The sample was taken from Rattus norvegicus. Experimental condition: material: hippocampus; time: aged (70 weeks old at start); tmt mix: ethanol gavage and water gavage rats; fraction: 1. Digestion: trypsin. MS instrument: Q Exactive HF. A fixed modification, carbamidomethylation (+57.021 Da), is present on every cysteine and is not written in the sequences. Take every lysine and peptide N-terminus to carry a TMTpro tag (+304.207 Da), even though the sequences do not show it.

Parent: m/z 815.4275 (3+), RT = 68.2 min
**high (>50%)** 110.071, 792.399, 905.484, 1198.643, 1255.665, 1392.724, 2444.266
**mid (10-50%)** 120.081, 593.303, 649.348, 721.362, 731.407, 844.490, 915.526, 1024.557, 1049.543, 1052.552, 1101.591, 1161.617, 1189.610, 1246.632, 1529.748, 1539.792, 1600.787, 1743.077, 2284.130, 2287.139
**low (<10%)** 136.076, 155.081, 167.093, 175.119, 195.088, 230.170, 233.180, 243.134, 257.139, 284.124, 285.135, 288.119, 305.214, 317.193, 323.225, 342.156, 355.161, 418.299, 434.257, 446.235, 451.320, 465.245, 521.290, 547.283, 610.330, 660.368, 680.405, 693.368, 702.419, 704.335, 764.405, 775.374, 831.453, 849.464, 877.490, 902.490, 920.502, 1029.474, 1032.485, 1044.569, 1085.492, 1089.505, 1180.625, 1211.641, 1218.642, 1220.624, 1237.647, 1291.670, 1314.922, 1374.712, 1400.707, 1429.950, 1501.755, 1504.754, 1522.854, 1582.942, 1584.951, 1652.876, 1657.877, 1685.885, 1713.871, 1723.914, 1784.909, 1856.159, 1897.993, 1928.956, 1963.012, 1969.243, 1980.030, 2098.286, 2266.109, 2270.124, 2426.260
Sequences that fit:
1. CQQALFHGPGEALALTEAAR (99%)
Modified residues: only the fixed ones; Chemical formula: C100[13C]7H171N29[15N]2O32S; Calculated mass: 2443.2603 Da; Intensity explained: 79%; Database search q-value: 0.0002; Observed mass: 2443.261 Da
Labelled peaks: 110.071 = imm H, 120.081 = imm F, 155.081 = GP internal, 167.093 = HG-CO internal, 175.119 = y1, 195.088 = HG internal, 257.139 = FH-CO internal, 284.124 = PGE internal, 285.135 = FH internal, 305.214 = intact tag, 317.193 = y3, 342.156 = FHG internal, 355.161 = PGEA internal, 446.235 = y4, 465.245 = b1, 547.283 = y5, 593.303 = b2, 660.368 = y6, 693.368 = a3, 704.335 = b3-NH3, 721.362 = b3, 731.407 = y7, 764.405 = a4, 775.374 = b4-NH3, 792.399 = b4, 844.490 = y8, 877.490 = a5, 905.484 = b5, 915.526 = y9, 1024.557 = a6, 1044.569 = y10, 1052.552 = b6, 1101.591 = y11, 1161.617 = a7, 1180.625 = y12-H2O, 1189.610 = b7, 1198.643 = y12, 1218.642 = a8, 1237.647 = y13-H2O, 1246.632 = b8, 1255.665 = y13, 1374.712 = y14-H2O, 1392.724 = y14, 1400.707 = b10, 1501.755 = a11, 1529.748 = b11, 1539.792 = y15, 1600.787 = b12, 1652.876 = y16, 1685.885 = a13, 1713.871 = b13, 1723.914 = y17, 1784.909 = b14, 1897.993 = b15, 1963.012 = y19-NH3, 1980.030 = y19, 2444.266 = precursor